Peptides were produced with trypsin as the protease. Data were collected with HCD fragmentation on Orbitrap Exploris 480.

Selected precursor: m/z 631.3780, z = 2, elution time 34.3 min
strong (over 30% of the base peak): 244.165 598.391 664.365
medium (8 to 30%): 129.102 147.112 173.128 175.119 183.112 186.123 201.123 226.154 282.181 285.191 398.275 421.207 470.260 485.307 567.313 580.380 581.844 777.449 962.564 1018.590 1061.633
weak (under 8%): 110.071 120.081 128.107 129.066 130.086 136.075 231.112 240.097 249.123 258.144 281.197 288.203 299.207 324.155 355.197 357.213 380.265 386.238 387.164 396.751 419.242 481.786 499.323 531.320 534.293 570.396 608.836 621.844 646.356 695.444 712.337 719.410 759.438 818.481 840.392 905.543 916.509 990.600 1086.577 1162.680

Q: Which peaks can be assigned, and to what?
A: y1 +K 147.112, y2 +P 244.165, y4 +PE 470.260, y5 +P 567.313, y6 +P 664.365, y7 +L 777.449, y8 +K 905.543, y9 +G 962.564, y9^2 481.786, y10 +V 1061.633, y10^2 531.320, y11 +T 1162.680, y11^2 581.844, b2 +VT 201.123, b4 +VG 357.213, b5 +K 485.307, b6 +L 598.391, b7 +P 695.444, b8^2 +P 396.751, b10 +PE 1018.590, y1-18 129.102, y1-17 130.086, y2-18 226.154, y3-18 355.197, y6-18 646.356, y7-18 759.438, b2-18 183.112, b3-18 282.181, b6-18 580.380, a2 173.128, a6 570.396, a10 990.600, int. GK 186.123, int. TVG 258.144, int. VGK 285.191, int. GKL 299.207, int. PPE 324.155, int. TVGK 386.238, int. VGKL 398.275, int. PPPE 421.207

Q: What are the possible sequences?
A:
* VTVGKLPPPEPK (confidence 0.99)

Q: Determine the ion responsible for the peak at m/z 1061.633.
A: The peak at m/z 1061.633 is assigned to y10, which represents the last 10 residues (VGKLPPPEPK), charge 1+.

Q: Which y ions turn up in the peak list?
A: y1, y2, y4, y5, y6, y7, y8, y9, y10 and y11.

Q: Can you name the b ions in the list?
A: b2, b4, b5, b6, b7, b8 and b10.

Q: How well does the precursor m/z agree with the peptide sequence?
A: The calculated m/z comes out at 631.3794, for an error of -2.2 ppm.